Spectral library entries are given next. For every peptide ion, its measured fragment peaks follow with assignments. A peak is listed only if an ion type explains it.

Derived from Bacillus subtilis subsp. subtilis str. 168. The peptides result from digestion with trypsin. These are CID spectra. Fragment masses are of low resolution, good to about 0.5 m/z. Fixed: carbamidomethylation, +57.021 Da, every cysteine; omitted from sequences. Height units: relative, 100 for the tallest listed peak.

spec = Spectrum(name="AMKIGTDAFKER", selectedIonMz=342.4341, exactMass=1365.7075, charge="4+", moz=[325.83,383.17,388.99,426.68,432.75,453.32,462.35,509.85,518.93], y=[14,21,44,20,100,2,11,3,12], annotation=["y5^2","y6^2","y10^3","y11-18^3","y11^3","y8-18^2","y8^2","y9-18^2","y9^2"])
Posterior probability: 0.99

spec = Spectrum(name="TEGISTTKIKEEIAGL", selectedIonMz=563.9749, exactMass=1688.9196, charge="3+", moz=[203.03,231.02,551.73,645.52,702.06,715.88,730.60,751.65,780.06,795.13], y=[3,6,4,14,4,3,100,12,10,6], annotation=["a2","b2","y10^2","y12^2","y13^2","b13^2","y14^2","b14^2","b15^2","y15^2"])
Posterior probability: 0.99

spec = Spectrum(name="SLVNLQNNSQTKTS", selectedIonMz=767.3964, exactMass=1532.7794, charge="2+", moz=[335.11,414.23,436.20,510.27,527.39,564.42,638.34,651.45,652.40,655.52,656.59,658.64,667.45,706.10,714.98,758.38,866.49,879.45,880.47,883.61,990.45,1007.54,1008.56,1081.65,1082.69,1098.61,1120.57,1181.59,1182.65,1199.61,1200.66,1234.69,1235.64,1327.87], y=[8,6,11,8,12,6,8,34,6,31,17,11,30,53,100,16,8,22,7,6,8,21,8,17,8,18,8,5,9,20,5,18,5,5], annotation=["y3","b4","y4","b5-17","b5","y5","b6-17","y6","y6 M+1","b6","b6 M+1","y12-18^2","y12^2","b13-18^2","b13^2 or y13-18^2","prec-18^2","b8-17","y8","y8 M+1","b8","y9-17","y9","y9 M+1","b10-17","b10-17 M+1","b10","y10","b11-18","b11-17","b11","b11 M+1","y11","y11 M+1","b12"])
Posterior probability: 0.99

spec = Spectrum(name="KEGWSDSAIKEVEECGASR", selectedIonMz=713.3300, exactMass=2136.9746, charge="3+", moz=[390.32,501.32,550.34,551.33,582.89,607.50,616.47,657.02,661.34,666.06,679.38,680.36,703.44,794.87,808.38,809.39,819.66,861.48,889.45,907.40,908.49,912.80,938.99,941.19,974.46,975.51,1005.78,1018.51,1036.48,1037.57,1164.66], y=[9,7,37,11,44,27,35,7,9,36,47,15,20,8,84,32,33,19,7,57,26,9,11,97,70,32,100,7,61,25,15], annotation=["y4","b4","y5","y5 M+1","y10^2","b11-18^2","b11^2","b12-18^2","y6-18","b12^2","y6","y6 M+1","b6","b14^2","y7","y7 M+1","y15^2","b8","y8-18","y8","y8 M+1","y16^2","b17^2","y17^2","b9","b9 M+1","y18^2","y9-18","y9","y9 M+1","y10"])
Posterior probability: 0.99

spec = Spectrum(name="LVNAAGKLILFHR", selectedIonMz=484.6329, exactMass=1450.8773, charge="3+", moz=[185.19,213.10,286.72,414.02,440.90,447.02,459.29,460.24,528.06,563.68,572.44,573.47,620.63,670.14,767.63,880.64], y=[5,4,2,3,2,3,8,2,9,8,8,2,100,9,3,3], annotation=["a2","b2","y4^2","y11^3","b9^2","y12^3","y3","y3 M+1","y9^2","y10^2","y4","y4 M+1","y11^2","y12^2","b8","b9"])
Posterior probability: 0.99